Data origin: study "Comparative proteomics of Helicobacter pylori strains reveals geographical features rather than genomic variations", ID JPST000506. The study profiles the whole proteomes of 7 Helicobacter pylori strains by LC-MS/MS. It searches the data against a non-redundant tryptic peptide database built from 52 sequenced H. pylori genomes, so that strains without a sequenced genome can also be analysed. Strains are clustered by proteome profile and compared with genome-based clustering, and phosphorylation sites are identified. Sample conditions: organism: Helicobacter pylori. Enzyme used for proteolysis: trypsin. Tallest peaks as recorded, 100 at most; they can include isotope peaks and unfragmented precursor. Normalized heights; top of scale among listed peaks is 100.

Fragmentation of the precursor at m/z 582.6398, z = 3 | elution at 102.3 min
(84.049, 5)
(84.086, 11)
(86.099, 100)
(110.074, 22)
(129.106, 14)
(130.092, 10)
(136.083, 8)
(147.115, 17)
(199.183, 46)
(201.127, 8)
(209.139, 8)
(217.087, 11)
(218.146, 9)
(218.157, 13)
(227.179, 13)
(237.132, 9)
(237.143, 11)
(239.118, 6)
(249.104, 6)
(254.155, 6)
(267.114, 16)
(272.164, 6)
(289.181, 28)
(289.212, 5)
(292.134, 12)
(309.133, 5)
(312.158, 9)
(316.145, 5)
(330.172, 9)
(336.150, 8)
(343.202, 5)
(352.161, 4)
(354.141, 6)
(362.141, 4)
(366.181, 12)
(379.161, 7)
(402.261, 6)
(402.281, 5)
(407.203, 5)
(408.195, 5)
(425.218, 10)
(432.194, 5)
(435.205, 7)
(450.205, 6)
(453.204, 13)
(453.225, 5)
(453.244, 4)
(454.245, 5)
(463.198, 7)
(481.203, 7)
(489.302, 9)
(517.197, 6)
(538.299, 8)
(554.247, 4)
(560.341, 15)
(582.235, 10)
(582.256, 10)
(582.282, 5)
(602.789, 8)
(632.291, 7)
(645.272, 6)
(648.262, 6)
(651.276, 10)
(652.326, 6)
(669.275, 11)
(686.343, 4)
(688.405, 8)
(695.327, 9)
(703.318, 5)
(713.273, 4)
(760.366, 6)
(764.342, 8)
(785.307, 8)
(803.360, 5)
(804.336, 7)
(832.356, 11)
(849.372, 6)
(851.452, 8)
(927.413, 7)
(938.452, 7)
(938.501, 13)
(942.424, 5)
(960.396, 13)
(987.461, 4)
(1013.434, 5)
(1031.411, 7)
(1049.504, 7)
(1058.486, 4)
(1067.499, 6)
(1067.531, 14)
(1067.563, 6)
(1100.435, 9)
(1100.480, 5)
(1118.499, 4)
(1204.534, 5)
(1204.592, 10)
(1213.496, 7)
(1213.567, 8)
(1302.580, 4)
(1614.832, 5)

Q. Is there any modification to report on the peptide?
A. No modifications to list.

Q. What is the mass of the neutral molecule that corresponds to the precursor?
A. Evaluating 3 × (m/z − 1.00728) gives 1744.898 Da.

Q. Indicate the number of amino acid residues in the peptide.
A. Length: 16 residues.

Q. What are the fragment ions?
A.
y1	147.115
y2	218.146
y3	289.181
y5	489.302
y6	560.341
y7	688.405
y8	851.452
y9	938.501
y10	1067.531
y11	1204.592
y11++	602.789
y12++	652.326
y14++	760.366
b2	227.179
y2-NH3	201.127
y3-NH3	272.164
y10-H2O	1049.504
y15-H2O	1614.832
a2	199.183
int. DVH	352.161
int. HES	354.141
int. SYQ	379.161
int. DVHE	481.203
immonium H	110.074

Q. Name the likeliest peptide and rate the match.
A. ILTDVHESYQASIAAK
Reliability: very high, 99%
Lower-ranked matches: none found

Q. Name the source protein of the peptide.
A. 2-dehydro-3-deoxyphosphooctonate aldolase (kdsA, A0AAE7DTU3, Helicobacter pylori), residues 84 to 99.

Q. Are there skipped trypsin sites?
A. It has none.

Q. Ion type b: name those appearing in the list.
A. b2.

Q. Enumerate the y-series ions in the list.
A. y1, y2, y3, y5, y6, y7, y8, y9, y10, y11, y12 and y14.